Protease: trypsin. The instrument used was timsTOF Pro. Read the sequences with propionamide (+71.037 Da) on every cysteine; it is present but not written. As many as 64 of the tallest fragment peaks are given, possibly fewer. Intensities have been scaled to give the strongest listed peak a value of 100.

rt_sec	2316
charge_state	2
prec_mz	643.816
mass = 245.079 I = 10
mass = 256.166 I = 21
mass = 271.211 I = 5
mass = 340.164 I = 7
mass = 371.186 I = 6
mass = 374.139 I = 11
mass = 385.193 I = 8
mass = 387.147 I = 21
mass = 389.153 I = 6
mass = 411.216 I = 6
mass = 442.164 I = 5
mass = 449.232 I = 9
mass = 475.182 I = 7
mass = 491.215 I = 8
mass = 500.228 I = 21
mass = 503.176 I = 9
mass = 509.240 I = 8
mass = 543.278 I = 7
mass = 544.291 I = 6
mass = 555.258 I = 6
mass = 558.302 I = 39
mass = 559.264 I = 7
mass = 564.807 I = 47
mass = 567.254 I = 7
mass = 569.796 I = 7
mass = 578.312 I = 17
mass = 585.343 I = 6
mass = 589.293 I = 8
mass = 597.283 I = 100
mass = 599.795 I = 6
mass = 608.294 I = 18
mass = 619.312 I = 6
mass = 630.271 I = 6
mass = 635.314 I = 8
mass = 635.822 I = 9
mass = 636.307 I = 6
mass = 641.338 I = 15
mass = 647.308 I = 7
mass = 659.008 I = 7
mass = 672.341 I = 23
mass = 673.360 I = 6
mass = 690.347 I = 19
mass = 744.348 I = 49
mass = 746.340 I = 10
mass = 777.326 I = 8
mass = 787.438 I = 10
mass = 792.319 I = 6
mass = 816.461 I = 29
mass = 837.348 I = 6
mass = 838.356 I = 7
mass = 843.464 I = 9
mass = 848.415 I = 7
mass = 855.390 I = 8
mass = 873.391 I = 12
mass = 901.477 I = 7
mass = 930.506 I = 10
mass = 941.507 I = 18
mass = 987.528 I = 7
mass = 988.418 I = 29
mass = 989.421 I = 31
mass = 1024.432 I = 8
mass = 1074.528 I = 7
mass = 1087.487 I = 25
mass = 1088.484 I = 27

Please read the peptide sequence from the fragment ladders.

Taking the precursor at m/z 643.816 with its charge of 2+, we get a neutral mass of 1285.617 Da.

In the y series, reading runs from the C-terminus and begins at water plus a proton (19.018):
y 387.147: +368.129 = residues left unassigned
y 500.228: +113.081 = L/I
y 597.283: +97.055 = P
y 744.348: +147.065 = F
y 873.391: +129.043 = E
y 988.418: +115.027 = D
y 1087.487: +99.069 = V
Between the last y ion and the whole peptide (MH+): 199.14 = maybe A + K; order not shown

b series, N-terminal end first, starting from the mass of a proton (1.007):
b 543.278: +542.271 = residues left unassigned
b 690.347: +147.069 = F
b 1074.528: +384.181 = residues left unassigned
Last b -> MH+ - H2O (whole peptide): 194.09 = maybe G + H, or P + P; order not shown

b 1074.528 plus y 387.147 differs from the neutral mass plus two protons by 174.04 = C(+71.04)

Reading, N- to C-terminus: (199.14 Da)VDEFPLC(194.09 Da) (unresolved stretches are given as masses). Read L as L or I.

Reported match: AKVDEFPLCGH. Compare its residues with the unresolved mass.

199.14 Da is AK, whose residues add up to 199.132.
194.09 Da is GH, whose residues add up to 194.080.
Total: 1285.613 Da calculated, 1285.617 Da from the precursor.

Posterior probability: 99%
Peak identities:
  597.28 y5
  744.35 y6
  989.42 y8 13C
  988.42 y8
  1088.48 y9 13C
  1087.49 y9
  672.34 b6-H2O
  387.15 y3
  500.23 y4
  690.35 b6
  608.29 y10 2+
  873.39 y7
  385.19 internal-PLC
  491.22 internal-VDEF
  543.28 b5
  1074.53 b9
  271.21 a3